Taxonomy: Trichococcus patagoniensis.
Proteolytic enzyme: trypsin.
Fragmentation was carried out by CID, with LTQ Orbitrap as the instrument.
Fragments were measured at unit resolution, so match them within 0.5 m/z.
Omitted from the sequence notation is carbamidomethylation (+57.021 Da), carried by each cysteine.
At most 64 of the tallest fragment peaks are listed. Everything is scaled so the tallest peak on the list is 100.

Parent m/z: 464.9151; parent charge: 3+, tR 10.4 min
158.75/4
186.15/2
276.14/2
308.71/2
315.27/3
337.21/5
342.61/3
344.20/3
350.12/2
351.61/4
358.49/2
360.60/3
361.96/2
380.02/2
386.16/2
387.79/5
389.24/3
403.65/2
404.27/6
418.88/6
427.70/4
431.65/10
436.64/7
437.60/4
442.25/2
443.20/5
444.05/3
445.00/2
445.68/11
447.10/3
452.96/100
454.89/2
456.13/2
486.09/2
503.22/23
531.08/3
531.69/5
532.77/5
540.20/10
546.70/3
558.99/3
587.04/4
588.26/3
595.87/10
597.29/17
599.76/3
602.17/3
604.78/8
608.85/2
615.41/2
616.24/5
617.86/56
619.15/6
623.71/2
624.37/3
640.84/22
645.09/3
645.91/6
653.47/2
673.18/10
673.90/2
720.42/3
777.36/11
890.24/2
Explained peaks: 276.14 -> y(2) | 404.27 -> y(3) | 503.22 -> y(4) | 616.24 -> y(5) | 673.18 -> y(6) | 431.65 -> y(8)(2+) | 617.86 -> y(12)(2+) | 653.47 -> y(13)(2+) | 344.20 -> b(4) | 619.15 -> b(7) | 720.42 -> b(8) | 360.60 -> b(8)(2+) | 777.36 -> b(9) | 389.24 -> b(9)(2+) | 445.68 -> b(10)(2+) | 386.16 -> y(3)-H2O
Proposed peptide: SAGKTSSTGLVQEK - 0.99
Chemical formula: C57H101N17O23
Bond coverage: 10 of 13
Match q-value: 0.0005
From protein: Cd2+/Zn2+-exporting ATPase (C8U37_105125, A0A2T5IN32)
Species: Trichococcus patagoniensis
Measured neutral mass: 1391.723 Da
Residues whose order the peaks leave open: G3-K4, T5-S6, E13-K14